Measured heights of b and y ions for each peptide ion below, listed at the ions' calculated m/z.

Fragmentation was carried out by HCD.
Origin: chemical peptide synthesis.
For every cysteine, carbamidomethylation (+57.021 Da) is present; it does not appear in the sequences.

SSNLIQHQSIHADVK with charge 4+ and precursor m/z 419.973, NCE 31
147.113,47 <y1>
175.071,27 <b2>
228.134,17 <y6³⁺>
246.181,100 <y2>
285.156,2 <y5²⁺>
289.114,5 <b3>
345.517,2 <y9³⁺>
361.208,8 <y3>
388.204,2 <y10³⁺>
402.198,5 <b4>
425.898,5 <y11³⁺>
432.245,18 <y4>
463.593,2 <y12³⁺>
498.249,2 <b9²⁺>
517.773,42 <y9²⁺>
569.304,24 <y5>
581.802,10 <y10²⁺>
623.320,5 <b11²⁺>
638.344,26 <y11²⁺>
643.341,12 <b6>
682.388,4 <y6>
694.886,7 <y12²⁺>
769.420,18 <y7>
897.479,14 <y8>
1034.538,10 <y9>

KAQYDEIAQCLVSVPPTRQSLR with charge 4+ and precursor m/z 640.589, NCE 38
175.119,49 <y1>
200.139,4 <b2>
254.152,3 <y6³⁺>
288.203,5 <y2>
318.854,2 <y8³⁺>
328.198,4 <b3>
429.251,3 <y7²⁺>
460.230,2 <b8²⁺>
477.778,56 <y8²⁺>
491.261,3 <b4>
503.294,3 <y4>
524.259,2 <b9²⁺>
527.312,17 <y9²⁺>
570.828,79 <y10²⁺>
604.274,5 <b10²⁺>
606.288,8 <b5>
620.362,100 <y11²⁺>
676.904,43 <y12²⁺>
710.350,3 <b12²⁺>
735.331,27 <b6>
756.919,45 <y13²⁺>
820.949,9 <y14²⁺>
848.415,23 <b7>
856.467,5 <y15²⁺>
857.495,5 <y7>
919.452,15 <b8>
954.548,9 <y8>
1047.510,5 <b9>

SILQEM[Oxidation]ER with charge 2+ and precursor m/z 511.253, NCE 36
175.119,33 <y1>
201.123,100 <b2>
304.162,14 <y2>
314.207,7 <b3>
354.653,6 <y5²⁺>
411.195,7 <y6²⁺>
451.197,20 <y3>
580.240,82 <y4>
708.298,84 <y5>
821.382,97 <y6>